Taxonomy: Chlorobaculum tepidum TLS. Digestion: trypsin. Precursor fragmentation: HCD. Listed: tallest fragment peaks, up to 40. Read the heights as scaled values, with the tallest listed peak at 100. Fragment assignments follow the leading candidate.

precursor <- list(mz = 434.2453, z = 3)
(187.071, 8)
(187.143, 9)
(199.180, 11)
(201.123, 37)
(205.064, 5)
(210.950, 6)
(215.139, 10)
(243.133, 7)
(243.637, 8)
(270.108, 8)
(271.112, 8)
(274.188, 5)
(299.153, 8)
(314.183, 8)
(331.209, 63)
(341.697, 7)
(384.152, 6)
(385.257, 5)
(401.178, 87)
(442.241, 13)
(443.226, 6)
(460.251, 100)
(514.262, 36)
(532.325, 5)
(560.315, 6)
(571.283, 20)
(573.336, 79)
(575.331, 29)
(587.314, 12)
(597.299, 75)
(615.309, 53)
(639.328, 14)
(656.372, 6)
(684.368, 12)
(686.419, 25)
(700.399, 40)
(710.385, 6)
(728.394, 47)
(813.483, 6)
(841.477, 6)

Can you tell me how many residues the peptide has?
The peptide has 11 residues.

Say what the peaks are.
274.188 is y2 +VR; 331.209 is y3 +G; 460.251 is y4 +E; 573.336 is y5 +L; 686.419 is y6 +L; 401.178 is b3 +RED; 514.262 is b4 +I; 615.309 is b5 +T; 728.394 is b6 +L; 841.477 is b7 +L; 314.183 is y3-NH3; 442.241 is y4-H2O; 443.226 is y4-NH3; 384.152 is b3-NH3; 597.299 is b5-H2O; 299.153 is b5-H2O²⁺; 710.385 is b6-H2O; 587.314 is a5; 700.399 is a6; 813.483 is a7; 187.071 is internal EG; 187.143 is internal IT-CO; 215.139 is internal IT; 243.133 is internal LE

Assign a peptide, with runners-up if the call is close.
REDITLLEGVR
ID confidence: near certain, 99%

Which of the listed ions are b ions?
b3, b4, b5, b6 and b7.